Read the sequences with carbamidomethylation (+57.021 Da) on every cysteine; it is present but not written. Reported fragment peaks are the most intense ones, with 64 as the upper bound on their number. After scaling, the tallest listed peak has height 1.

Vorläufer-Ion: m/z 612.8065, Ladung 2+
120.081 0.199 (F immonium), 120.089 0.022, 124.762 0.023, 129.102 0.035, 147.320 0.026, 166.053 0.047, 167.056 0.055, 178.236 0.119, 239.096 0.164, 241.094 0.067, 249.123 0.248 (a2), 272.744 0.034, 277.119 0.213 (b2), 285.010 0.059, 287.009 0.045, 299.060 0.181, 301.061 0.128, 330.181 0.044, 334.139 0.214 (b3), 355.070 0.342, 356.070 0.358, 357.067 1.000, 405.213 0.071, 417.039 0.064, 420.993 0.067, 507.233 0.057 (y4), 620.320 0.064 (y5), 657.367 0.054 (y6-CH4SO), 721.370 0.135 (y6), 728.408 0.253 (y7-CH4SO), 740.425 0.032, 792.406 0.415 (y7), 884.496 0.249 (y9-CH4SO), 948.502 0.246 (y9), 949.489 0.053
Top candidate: FEGVATLM(ox)QGR
Conf.: confident, 99%
Other candidates: -
PTMs: oxidation on M8; Molecular formula: C52H85N15O17S; Error: +1.3 ppm; Share of listed intensity explained: 44%; Backbone bonds with an ion: 6 of 10; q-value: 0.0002; Precursor neutral mass: 1223.598 Da; Order not shown by the fragments: F1-E2, M8-R11

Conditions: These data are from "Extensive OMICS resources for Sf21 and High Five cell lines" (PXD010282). Organisms in this study: Spodoptera frugiperda and Trichoplusia ni. Conditions of this sample: strain: High Five; material: cells; extract: tryptic peptides, high pH reversed-phase prefractionated; method: MaxQuant Andromeda peak list, HCD FTMS. The protease used was trypsin. Fragments with a clear isotope pattern were recalculated as singly charged ions.